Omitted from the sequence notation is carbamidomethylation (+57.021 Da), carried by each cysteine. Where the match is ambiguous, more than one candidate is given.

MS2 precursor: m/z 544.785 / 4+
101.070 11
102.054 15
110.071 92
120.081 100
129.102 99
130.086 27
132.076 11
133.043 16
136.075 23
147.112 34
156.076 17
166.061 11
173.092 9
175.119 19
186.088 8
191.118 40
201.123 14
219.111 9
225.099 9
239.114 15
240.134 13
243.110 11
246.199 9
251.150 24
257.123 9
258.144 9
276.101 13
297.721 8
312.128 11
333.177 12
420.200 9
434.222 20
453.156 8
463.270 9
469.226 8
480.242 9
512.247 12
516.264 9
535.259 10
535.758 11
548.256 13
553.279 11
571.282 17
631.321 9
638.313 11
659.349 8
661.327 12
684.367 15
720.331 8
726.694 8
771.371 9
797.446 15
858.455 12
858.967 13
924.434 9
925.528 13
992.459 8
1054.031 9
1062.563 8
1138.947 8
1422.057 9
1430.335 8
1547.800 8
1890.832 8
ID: AFNQSSHLTQHKIIHTGEK (high)
PTMs: none
Monoisotopic mass: 2175.1185 Da
Matched intensity: 61%
Measured neutral mass: 2175.111 Da
Residues whose order the peaks leave open: A1-F2, N3-Q4, S6-H11, G17-E18
Peak identities:
101.07: imm. Q
102.05: imm. E
110.07: imm. H
120.08: imm. F
129.10: y1-H2O
130.09: y1-NH3
147.11: y1
191.12: a2
219.11: b2
225.10: int. SH
239.11: int. HT
243.11: int. NQ
251.15: int. HL
258.14: y2-H2O
312.13: int. SSH
333.18: y3
434.22: y4
463.27: y8²⁺
548.26: b5
553.28: y5-H2O
571.28: y5
684.37: y6
797.45: y7
858.46: y15²⁺
925.53: y8

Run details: MS2 fragmentation method: HCD. Source: synthetic peptides.